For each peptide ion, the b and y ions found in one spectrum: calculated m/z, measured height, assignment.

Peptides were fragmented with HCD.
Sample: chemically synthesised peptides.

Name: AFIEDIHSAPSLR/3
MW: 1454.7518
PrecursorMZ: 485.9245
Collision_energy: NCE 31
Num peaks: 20
175.119 11 y1
219.113 35 b2
236.648 1 y4++
288.203 1 y2
332.197 1 b3
384.212 56 y7++
440.754 23 y8++
472.288 32 y4
498.267 27 y9++
543.325 26 y5
562.788 62 y10++
619.330 100 y11++
630.357 91 y6
641.327 1 b12++
692.865 11 y12++
767.416 57 y7
880.500 6 y8
913.441 1 b8
995.527 14 y9
1124.569 6 y10

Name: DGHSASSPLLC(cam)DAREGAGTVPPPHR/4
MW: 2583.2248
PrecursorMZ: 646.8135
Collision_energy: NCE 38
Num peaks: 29
137.082 1 y3+++
175.119 15 y1
205.119 2 y3++
253.645 24 y4++
302.172 40 y5++
310.115 20 b3
312.178 2 y2
370.154 5 b8++
397.147 12 b4
409.231 26 y3
426.696 1 b9++
468.184 7 b5
506.283 45 y4
555.216 7 b6
603.336 100 y5
642.248 14 b7
672.860 6 y13++
702.405 3 y6
730.374 4 y14++
758.359 1 b23+++
798.857 1 b15++
810.389 8 y15++
827.368 3 b16++
852.385 12 b9
862.886 2 b17++
866.931 6 y16++
891.397 6 b18++
941.921 4 b19++
965.469 4 b10

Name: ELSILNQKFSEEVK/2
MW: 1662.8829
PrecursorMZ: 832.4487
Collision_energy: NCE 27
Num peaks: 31
147.113 32 y1
243.134 26 b2
246.181 48 y2
330.166 48 b3
375.224 15 y3
443.250 23 b4
504.266 7 y4
554.785 9 y9++
556.334 11 b5
591.298 25 y5
611.327 34 y10++
667.869 34 y11++
670.377 2 b6
709.862 12 b12++
711.385 100 y12++
738.367 38 y6
759.396 3 b13++
767.927 22 y13++
798.436 9 b7
866.462 36 y7
926.531 3 b8
994.520 29 y8
1073.599 11 b9
1108.563 100 y9
1160.631 6 b10
1221.647 86 y10
1289.674 9 b11
1334.731 12 y11
1418.716 28 b12
1421.763 26 y12
1517.785 12 b13

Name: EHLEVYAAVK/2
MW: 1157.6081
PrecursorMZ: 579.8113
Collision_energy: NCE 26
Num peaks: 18
147.113 27 y1
246.181 11 y2
267.109 81 b2
317.218 6 y3
380.193 35 b3
388.255 6 y4
421.706 3 b7++
509.235 7 b4
515.290 45 y9++
551.319 27 y5
608.304 7 b5
650.387 24 y6
771.367 5 b6
779.430 61 y7
842.404 8 b7
892.514 100 y8
913.441 19 b8
1012.510 7 b9

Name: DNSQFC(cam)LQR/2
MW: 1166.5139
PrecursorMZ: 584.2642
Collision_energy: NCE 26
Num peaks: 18
175.119 20 y1
230.077 47 b2
303.178 24 y2
317.109 18 b3
362.184 1 y5++
416.262 22 y3
426.213 3 y6++
445.168 8 b4
469.729 13 y7++
526.751 2 y8++
576.292 57 y4
592.236 7 b5
723.361 100 y5
752.267 1 b6
851.419 30 y6
865.351 1 b7
938.451 43 y7
993.409 1 b8

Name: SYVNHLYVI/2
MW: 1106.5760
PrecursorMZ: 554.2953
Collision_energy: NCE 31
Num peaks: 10
132.102 60 y1
231.170 37 y2
251.103 17 b2
439.214 4 b7++
601.273 35 b5
644.377 4 y5
714.357 78 b6
857.488 11 y7
877.420 100 b7
976.489 31 b8

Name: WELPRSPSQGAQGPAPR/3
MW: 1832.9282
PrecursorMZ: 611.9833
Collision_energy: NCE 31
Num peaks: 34
175.119 2 y1
220.634 3 y4++
249.145 1 y5++
272.172 9 y2
313.174 1 y6++
316.129 40 b2
343.209 2 y3
429.213 6 b3
440.262 15 y4
477.246 2 b8++
497.283 34 y5
533.275 2 y11++
541.275 1 b9++
569.786 3 b10++
576.791 1 y12++
605.304 2 b11++
625.342 21 y6
654.842 3 y13++
682.367 1 b5
696.379 6 y7
703.368 100 y14++
753.400 20 y8
759.910 83 y15++
769.399 2 b6
824.432 53 y16++
830.416 1 b16++
881.459 4 y9
953.484 3 b8
968.491 2 y10
1065.544 3 y11
1081.542 2 b9
1138.564 2 b10
1152.576 3 y12
1209.601 4 b11

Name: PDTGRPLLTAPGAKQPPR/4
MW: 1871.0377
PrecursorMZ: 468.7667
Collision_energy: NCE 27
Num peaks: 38
175.119 7 y1
185.116 2 y3++
213.087 13 b2
249.145 2 y4++
264.132 4 b5++
272.172 4 y2
313.193 6 y5++
314.135 2 b3
348.711 1 y6++
369.224 44 y3
425.743 34 b8++
425.748 34 y8++
449.270 2 y13+++
459.261 10 b14+++
461.267 5 y9++
476.267 4 b9++
497.283 23 y4
501.947 10 b15+++
511.785 14 b10++
511.791 14 y10++
520.311 9 y15+++
527.257 2 b5
534.298 1 b16+++
553.993 68 y16+++
560.311 1 b11++
568.333 4 y11++
588.822 11 b12++
592.336 100 y17+++
624.341 17 b13++
625.378 5 y5
673.401 2 y13++
688.388 5 b14++
753.437 4 y7
850.478 7 b8
850.489 7 y8
1022.563 6 b10
1022.574 6 y10
1247.674 1 b13

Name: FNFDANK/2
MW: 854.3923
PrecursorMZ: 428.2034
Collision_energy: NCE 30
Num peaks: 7
147.113 100 y1
261.156 35 y2
262.119 50 b2
332.193 36 y3
447.220 33 y4
594.288 92 y5
708.331 51 y6